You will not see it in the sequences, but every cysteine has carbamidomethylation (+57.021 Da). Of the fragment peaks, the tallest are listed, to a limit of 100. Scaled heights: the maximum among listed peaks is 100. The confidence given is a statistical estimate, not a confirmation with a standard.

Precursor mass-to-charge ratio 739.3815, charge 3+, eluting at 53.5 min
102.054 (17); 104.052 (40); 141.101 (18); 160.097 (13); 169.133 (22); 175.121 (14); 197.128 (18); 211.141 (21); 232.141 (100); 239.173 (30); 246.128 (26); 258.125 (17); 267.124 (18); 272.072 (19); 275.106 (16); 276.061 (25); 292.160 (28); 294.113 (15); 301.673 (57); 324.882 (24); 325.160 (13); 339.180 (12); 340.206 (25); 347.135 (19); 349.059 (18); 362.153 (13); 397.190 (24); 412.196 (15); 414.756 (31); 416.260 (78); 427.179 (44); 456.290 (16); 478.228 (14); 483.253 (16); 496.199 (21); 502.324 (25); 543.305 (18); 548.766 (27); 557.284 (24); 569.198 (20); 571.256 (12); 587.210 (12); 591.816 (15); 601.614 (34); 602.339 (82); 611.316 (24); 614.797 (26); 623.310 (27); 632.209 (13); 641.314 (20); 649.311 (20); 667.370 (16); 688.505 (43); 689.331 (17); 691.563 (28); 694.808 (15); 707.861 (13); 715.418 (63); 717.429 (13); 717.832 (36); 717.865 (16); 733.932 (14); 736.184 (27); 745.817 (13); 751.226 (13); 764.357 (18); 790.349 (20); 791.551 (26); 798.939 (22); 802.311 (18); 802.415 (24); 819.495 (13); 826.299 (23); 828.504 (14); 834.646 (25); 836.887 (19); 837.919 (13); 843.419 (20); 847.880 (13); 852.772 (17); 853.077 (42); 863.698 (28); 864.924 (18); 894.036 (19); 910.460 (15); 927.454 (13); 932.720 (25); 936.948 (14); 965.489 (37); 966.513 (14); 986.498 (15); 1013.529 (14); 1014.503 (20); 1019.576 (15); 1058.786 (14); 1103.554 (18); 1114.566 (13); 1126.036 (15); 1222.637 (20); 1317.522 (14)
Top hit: LPVMTM[Oxidation]IPDVDCLLWAIGR (favoured, 80%); LPVM[Oxidation]TMIPDVDCLLWAIGR (outside chance, 20%)
The doubt is over which residue is modified.
Neutral mass: 2215.123 Da
Marked peaks for the leading candidate:
- 104.052: imm. M
- 175.121: y1
- 211.141: b2
- 232.141: y2
- 301.673: y5(2+)
- 414.756: y7(2+)
- 416.260: y4
- 427.179: internal-PDVD
- 587.210: internal-PDVDC
- 602.339: y5
- 689.331: b6
- 707.861: y12(2+)
- 715.418: y6
- 802.415: b7
- 828.504: y7
- 837.919: y14(2+)
- 986.498: a9
- 1014.503: b9
- 1103.554: y9

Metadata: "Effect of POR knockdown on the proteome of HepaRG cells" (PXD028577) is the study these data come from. The biological material was derived from Homo sapiens. Recorded for this sample: strain: HepaRG; material: differentiated HepaRG cells. Enzymatic digestion was performed using trypsin. The mass spectrometer was 6550 iFunnel Q-TOF LC/MS.